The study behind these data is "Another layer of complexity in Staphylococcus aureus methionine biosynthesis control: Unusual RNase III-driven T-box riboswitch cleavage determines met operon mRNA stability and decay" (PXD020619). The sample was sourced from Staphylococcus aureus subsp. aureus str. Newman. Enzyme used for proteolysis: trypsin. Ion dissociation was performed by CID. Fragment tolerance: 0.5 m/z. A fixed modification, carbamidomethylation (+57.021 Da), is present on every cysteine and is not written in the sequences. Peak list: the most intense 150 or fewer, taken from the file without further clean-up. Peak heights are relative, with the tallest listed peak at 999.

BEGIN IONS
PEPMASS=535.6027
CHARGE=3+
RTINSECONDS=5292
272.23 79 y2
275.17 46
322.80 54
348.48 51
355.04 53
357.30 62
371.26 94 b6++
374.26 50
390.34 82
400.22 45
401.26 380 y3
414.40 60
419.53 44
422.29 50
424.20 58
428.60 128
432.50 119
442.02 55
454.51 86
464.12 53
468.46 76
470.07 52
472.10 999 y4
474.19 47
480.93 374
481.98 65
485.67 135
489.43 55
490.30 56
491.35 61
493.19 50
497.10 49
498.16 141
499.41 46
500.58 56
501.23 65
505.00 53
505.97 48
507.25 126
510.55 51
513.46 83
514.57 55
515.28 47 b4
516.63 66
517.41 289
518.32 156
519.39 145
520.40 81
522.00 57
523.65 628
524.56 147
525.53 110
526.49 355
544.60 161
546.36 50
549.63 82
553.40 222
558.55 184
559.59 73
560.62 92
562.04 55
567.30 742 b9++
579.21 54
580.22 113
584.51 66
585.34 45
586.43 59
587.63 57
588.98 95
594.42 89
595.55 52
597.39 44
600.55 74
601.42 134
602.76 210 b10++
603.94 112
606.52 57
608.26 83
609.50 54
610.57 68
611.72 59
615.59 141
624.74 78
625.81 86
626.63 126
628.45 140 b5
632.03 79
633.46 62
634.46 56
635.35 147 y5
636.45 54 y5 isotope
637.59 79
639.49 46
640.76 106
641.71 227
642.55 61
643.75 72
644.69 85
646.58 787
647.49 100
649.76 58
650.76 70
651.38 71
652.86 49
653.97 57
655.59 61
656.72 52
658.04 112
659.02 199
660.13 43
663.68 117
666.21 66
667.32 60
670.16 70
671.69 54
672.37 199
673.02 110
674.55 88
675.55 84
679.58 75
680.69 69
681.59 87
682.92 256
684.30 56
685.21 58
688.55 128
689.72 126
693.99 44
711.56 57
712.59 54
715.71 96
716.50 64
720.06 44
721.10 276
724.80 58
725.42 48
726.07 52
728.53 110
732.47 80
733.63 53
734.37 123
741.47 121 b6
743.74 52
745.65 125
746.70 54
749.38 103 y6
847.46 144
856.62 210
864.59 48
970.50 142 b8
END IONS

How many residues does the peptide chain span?
Its length is 13 residues.

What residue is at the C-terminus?
R (arginine).

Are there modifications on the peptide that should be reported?
Modified: yes (a heavy SILAC label on R13).

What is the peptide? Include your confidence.
YHLTLLDNYAESR[Label:13C(6)15N(4)]
Match probability: 0.99
Alternatives: none

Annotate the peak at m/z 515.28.
The annotation at m/z 515.28 is b4, which stands for the first 4 residues (YHLT), charge 1+.

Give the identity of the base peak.
Peak at m/z 472.10, assigned y4: the last 4 residues (AESR), charge 1+.

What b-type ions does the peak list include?
b4, b5, b6, b8, b9 and b10.